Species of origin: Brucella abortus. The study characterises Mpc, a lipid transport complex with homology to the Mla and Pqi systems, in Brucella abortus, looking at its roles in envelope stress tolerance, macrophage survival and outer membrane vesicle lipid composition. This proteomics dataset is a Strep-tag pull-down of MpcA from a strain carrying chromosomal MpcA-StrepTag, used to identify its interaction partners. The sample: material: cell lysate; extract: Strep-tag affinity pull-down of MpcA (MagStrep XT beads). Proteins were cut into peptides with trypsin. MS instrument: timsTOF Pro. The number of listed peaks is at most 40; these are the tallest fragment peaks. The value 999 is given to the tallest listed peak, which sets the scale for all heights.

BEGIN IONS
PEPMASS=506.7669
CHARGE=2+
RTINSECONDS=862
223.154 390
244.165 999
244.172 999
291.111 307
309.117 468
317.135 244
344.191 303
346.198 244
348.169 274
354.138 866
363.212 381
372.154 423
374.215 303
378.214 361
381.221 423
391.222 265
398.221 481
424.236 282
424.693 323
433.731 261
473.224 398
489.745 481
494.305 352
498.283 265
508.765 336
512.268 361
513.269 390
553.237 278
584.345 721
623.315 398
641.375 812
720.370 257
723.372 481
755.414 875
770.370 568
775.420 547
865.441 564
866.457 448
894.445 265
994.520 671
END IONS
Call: EQNFIHPK
Match probability: 0.99
Other possibilities: nothing close
Bonds covered: 5 of 7 | Protein's organism: Brucella abortus | Observed mass: 1011.519 Da | Order taken from the database: E1-Q2, P7-K8
Assignments:
244.17  y2
755.41  y6
354.14  b3-H2O
641.38  y5
398.22  int(FIH)
866.46  y7-NH3
372.15  b3
381.22  y3
363.21  y3-H2O
378.21  y6²⁺
494.31  y4
433.73  y7-NH3²⁺